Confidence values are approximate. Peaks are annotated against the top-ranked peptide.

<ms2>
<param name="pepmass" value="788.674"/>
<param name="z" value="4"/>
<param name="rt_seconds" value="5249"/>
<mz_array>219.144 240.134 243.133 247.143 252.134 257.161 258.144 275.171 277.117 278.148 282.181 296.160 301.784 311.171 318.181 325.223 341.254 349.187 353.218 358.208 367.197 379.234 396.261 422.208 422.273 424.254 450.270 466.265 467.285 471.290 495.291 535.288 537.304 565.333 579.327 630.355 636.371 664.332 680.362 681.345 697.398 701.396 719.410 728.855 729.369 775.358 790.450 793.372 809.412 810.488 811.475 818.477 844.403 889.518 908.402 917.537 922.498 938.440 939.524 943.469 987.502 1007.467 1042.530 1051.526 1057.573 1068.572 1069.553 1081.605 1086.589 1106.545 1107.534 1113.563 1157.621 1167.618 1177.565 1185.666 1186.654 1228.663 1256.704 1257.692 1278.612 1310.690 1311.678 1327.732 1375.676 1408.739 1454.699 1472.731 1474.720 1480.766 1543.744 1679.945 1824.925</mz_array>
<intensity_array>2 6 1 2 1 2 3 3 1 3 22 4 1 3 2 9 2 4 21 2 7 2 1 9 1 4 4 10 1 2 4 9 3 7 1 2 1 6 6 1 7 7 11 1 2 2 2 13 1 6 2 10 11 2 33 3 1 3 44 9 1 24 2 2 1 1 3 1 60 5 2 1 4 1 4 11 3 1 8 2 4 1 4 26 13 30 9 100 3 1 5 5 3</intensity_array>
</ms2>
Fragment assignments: [(240.134, "int AAP"), (243.133, "int LE"), (247.143, "int FV"), (257.161, "y2-H2O"), (258.144, "y2-NH3"), (275.171, "y2"), (277.117, "int EF"), (278.148, "int PPT-H2O"), (282.181, "int PAL"), (296.160, "int PPT"), (311.171, "int AAPA"), (318.181, "int FVA"), (341.254, "b3"), (353.218, "int APAL"), (358.208, "y3-CH4SO"), (367.197, "int APPT"), (379.234, "int LAPP"), (422.208, "y3"), (450.270, "int PALAP"), (466.265, "int PPTAV"), (471.290, "y4-CH4SO"), (495.291, "b5-NH3"), (535.288, "y4"), (565.333, "int PPTAVV"), (664.332, "y5"), (680.362, "b7-NH3"), (697.398, "b7"), (775.358, "y6-H2O"), (793.372, "y6"), (810.488, "b8"), (844.403, "y7-CH4SO"), (908.402, "y7"), (922.498, "b9-NH3"), (939.524, "b9"), (943.469, "y8-CH4SO"), (1007.467, "y8"), (1068.572, "b10-H2O"), (1069.553, "b10-NH3"), (1086.589, "b10"), (1106.545, "y9"), (1177.565, "y10"), (1185.666, "b11"), (1256.704, "b12"), (1278.612, "y11"), (1310.690, "b13-NH3"), (1311.678, "y25-H2O^2+"), (1327.732, "b13"), (1375.676, "y12"), (1454.699, "y13-H2O"), (1472.731, "y13"), (1543.744, "y14"), (1679.945, "b17"), (1824.925, "y17")]
Sequences that fit:
* KLVGNNALEFVAAPALAPPTAVVDEELM[+15.9949]QK (confidence 99%)
Mods: oxidation on M28 | Elemental formula: C141H231N35O44S | Residues the ladder does not order: K1-V3, G4-A7, P14-L16, Q29-K30

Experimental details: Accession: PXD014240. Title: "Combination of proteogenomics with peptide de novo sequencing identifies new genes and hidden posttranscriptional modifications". The sample analysed here came from Sordaria macrospora. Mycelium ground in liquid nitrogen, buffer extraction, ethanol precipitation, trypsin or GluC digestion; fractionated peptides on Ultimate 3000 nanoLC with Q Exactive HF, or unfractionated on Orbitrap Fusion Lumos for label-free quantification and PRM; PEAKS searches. The sample: strain: R19027 (wild type); genotype: wild type; genome: PRJNA391581; material: mycelium; time: 7 days; medium: BMM liquid medium; method: trypsin digestion, pH 8. The proteins had been digested by trypsin.